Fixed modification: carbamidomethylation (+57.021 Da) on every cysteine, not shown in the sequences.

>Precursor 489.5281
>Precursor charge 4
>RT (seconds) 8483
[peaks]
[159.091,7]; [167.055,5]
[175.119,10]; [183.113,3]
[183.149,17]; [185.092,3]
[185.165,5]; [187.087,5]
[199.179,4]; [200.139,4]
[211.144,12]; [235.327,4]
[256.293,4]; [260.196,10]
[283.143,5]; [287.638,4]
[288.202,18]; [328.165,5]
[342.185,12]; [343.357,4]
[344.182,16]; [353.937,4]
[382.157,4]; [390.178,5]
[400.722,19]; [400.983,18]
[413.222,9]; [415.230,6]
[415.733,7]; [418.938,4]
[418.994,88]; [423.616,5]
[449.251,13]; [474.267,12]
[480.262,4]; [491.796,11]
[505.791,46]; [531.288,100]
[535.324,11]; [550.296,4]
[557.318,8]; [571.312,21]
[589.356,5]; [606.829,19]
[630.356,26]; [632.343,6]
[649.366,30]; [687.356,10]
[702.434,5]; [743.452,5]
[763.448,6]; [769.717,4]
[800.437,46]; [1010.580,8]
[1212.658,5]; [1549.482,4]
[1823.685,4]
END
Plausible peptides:
* HLADHLIPLMALVGGEIR (99%)
Modifications: none | Elemental formula: C88H147N25O23S | Calculated mass: 1954.0822 Da | Mass error: +0.5 ppm | Bonds covered: 12 of 17 | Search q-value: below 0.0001 | From protein: RNA 3'-terminal phosphate cyclase (rtcA, O66884) | Order taken from the database: H1-H5, G15-E16
Fragment annotation:
mz,ion
531.29,y5
800.44,b7
505.79,b9++
630.36,y6
571.31,b10++
400.72,b7++
606.83,b11++
288.20,y2
183.15,int(IP-CO)
344.18,b6++
449.25,b8++
211.14,int(IP)
474.27,y4
342.19,int(PLM)
687.36,b6
175.12,y1
413.22,int(PLMA)
1010.58,b9
1212.66,b11
287.64,b5++

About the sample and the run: Species sampled: Aquifex aeolicus. The sample: strain: VF5; material: cells; medium: SME mineral medium with thiosulfate under H2/CO2; time: late exponential phase; extract: total protein extract (5% SDS), S-Trap digestion. Protease: trypsin. Tandem mass spectra were obtained on Q Exactive by means of HCD fragmentation.